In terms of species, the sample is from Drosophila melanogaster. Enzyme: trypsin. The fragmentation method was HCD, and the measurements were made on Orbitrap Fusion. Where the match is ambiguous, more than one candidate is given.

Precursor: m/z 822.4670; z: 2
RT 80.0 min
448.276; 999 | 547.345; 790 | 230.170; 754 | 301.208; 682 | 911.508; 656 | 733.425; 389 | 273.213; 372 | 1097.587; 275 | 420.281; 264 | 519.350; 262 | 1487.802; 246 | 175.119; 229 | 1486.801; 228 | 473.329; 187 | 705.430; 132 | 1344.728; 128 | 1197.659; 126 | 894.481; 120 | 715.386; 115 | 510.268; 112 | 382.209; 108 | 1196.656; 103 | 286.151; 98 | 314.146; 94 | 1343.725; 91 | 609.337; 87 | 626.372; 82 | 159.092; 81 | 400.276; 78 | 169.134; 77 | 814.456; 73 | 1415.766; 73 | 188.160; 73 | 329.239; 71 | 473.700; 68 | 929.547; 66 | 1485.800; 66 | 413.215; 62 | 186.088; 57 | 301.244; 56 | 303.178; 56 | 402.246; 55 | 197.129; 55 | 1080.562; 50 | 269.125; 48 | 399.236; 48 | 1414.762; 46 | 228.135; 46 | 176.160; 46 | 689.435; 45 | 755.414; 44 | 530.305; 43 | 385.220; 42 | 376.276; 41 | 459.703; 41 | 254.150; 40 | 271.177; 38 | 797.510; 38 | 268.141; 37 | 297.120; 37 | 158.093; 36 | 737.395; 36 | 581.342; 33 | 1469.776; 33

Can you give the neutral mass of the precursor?
1642.919 Da, which is the difference m/z − 1.00728 multiplied by 2.

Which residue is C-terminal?
The residue is arginine (R).

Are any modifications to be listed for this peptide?
Yes. Present: a TMT 6/10/11-plex tag on the N-terminus.

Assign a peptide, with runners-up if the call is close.
1. (+229.16)-AFVWPVGQQVQR, probability 99%

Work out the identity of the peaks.
448.276: b2
547.345: b3
230.170: intact tag
301.208: b1
911.508: y8
733.425: b4
273.213: a1
1097.587: y9
420.281: a2
519.350: a3
175.119: y1
705.430: a4
1344.728: y11 iso1
1197.659: y10 iso1
894.481: y8-NH3
715.386: y6
510.268: int. PVGQQ
382.209: int. PVGQ
1196.656: y10
286.151: y2-NH3
314.146: int. GQQ
1343.725: y11
609.337: int. PVGQQV
159.092: immonium W
169.134: int. PV-CO
814.456: y7
929.547: b6
413.215: int. VGQQ
186.088: int. GQ
303.178: y2
402.246: y3
197.129: int. PV
1080.562: y9-NH3
228.135: int. QV
530.305: y4
385.220: y3-NH3
254.150: int. PVG
158.093: y1-NH3

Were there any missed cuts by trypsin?
No site was missed.

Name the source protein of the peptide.
Flotillin-1 (Flo1, O61491), residues 32 to 43.

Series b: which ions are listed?
b1, b2, b3, b4 and b6.